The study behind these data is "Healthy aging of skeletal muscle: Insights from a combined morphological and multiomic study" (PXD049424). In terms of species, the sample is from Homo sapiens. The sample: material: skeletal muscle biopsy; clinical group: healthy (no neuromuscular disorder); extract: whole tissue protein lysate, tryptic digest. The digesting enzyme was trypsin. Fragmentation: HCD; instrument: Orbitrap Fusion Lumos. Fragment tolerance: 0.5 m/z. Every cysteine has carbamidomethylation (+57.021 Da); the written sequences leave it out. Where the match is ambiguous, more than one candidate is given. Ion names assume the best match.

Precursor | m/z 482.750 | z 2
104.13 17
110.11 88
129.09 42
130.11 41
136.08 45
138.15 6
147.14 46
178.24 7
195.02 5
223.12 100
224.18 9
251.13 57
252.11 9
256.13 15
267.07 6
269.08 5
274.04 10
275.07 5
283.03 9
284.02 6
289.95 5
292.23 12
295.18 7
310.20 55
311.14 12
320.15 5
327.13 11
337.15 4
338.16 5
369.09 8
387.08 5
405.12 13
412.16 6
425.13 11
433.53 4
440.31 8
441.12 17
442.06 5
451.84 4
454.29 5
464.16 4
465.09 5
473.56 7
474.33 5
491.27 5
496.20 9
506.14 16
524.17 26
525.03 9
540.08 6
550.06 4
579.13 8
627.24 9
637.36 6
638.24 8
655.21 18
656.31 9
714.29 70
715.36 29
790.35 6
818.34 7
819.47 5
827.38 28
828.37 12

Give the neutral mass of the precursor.
Neutral mass = 2 × (m/z − 1.00728) = 963.485 Da.

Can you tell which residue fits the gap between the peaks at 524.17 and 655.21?
A difference of 131.04 is observed; it matches methionine (M), residue mass 131.04.

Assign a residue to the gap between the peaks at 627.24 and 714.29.
It works out to 87.05, which fits serine (S) (residue mass 87.03).

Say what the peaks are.
104.13: M immonium; 129.09: y1-18; 136.08: Y immonium; 147.14: y1; 223.12: a2; 251.13: b2; 310.20: y2 or a3; 320.15: b3-18; 338.16: b3; 425.13: b4; 441.12: y3; 442.06: y3 M+1; 496.20: a5; 506.14: b5-18; 524.17: b5; 525.03: b5 M+1; 627.24: y5; 637.36: b6-18; 655.21: b6; 656.31: b6 M+1; 714.29: y6; 715.36: y6 M+1; 790.35: a7; 818.34: b7; 827.38: y7; 828.37: y7 M+1

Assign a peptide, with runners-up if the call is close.
HISSVMYK (almost certain)

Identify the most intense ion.
The identity of the m/z 223.12 peak is a2: the first 2 residues (HI), charge 1+, minus CO.

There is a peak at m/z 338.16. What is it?
Peak at m/z 338.16, assigned b3: the first 3 residues (HIS), charge 1+.

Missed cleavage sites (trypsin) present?
Zero missed sites.